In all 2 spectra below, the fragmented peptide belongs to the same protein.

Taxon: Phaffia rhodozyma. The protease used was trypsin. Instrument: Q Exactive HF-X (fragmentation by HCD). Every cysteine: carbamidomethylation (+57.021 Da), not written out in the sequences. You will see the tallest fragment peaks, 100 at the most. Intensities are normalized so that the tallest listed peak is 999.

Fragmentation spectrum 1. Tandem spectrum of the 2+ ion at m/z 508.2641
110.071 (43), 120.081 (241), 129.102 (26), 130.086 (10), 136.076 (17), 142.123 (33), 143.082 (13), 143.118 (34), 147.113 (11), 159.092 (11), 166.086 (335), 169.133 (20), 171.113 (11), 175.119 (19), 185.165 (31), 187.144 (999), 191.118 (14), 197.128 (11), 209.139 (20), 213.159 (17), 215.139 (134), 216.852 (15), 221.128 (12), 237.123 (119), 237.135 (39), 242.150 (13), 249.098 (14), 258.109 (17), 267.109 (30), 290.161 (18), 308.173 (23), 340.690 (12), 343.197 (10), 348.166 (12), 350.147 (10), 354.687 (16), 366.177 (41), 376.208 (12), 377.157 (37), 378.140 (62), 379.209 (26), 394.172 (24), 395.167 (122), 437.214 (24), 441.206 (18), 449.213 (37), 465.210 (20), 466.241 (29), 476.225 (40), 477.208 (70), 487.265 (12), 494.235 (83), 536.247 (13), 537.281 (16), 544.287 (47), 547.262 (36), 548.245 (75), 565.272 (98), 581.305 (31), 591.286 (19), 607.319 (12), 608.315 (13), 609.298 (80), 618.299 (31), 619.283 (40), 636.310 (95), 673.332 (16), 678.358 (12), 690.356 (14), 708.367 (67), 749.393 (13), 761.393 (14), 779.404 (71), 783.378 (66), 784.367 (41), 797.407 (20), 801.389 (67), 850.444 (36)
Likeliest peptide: TIQEHVAAF
P(correct): 99%
Ion assignments:
mz,ion
187.144,a2
166.086,y1
120.081,immonium F
215.139,b2
395.167,int QEH
237.123,y2
494.235,int QEHV
609.298,b5
779.404,b7
801.389,y7
708.367,b6
783.378,y7-H2O
544.287,y5
110.071,immonium H
366.177,int EHV
784.367,y7-NH3
237.135,int HV
377.157,int QEH-H2O
850.444,b8
143.118,int VA-CO
581.305,a5
267.109,int EH
379.209,int HVAA
437.214,int EHVA
308.173,int HVA
209.139,int HV-CO
591.286,b5-H2O
258.109,int QE
354.687,b6²⁺
673.332,y6
249.098,int EH-H2O
761.393,b7-H2O
690.356,b6-H2O
242.150,int IQ
143.082,int AA
348.166,int EHV-H2O
171.113,int VA
197.128,b2-H2O
343.197,b3

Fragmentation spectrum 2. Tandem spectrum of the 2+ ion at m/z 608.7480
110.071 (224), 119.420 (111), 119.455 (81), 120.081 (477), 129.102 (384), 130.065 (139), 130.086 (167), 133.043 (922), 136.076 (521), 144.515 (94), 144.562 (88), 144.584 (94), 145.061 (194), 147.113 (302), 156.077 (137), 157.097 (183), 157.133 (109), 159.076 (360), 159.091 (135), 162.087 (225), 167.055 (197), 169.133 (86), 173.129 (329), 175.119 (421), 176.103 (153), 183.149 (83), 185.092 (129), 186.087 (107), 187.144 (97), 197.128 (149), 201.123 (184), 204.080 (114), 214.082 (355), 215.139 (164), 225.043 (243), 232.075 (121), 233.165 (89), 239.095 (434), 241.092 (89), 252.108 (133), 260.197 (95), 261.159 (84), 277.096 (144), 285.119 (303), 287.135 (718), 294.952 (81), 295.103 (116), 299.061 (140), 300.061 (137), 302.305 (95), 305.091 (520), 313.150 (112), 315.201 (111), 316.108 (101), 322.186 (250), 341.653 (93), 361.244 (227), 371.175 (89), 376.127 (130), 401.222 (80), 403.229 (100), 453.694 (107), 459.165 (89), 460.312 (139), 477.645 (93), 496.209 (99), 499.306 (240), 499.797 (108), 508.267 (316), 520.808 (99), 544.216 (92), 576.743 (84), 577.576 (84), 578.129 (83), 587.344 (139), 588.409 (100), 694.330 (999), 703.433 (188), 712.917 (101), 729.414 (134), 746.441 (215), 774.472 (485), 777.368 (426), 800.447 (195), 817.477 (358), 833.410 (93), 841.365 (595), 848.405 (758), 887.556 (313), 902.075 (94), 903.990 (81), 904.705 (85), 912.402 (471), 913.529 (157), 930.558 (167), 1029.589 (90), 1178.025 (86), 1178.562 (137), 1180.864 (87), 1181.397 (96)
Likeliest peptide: SGCAM(ox)GEWFR
P(correct): 99%
Ion assignments:
mz,ion
694.330,y5
133.043,immonium C(cam)
848.405,y7-CH4SO
841.365,y6
305.091,b3
120.081,immonium F
912.402,y7
777.368,y6-CH4SO
175.119,y1
508.267,y3
322.186,y2
145.061,b2
277.096,a3
159.091,immonium W
376.127,b4
459.165,b5-CH4SO
576.743,prec-CH4SO²⁺

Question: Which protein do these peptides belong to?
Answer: ATP synthase subunit alpha (A0A0F7SX45).

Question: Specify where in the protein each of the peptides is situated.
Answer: SGCAMGEWFR (283-292), TIQEHVAAF (533-541).

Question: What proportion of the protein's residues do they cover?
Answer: 19 of 544 residues; coverage 3%.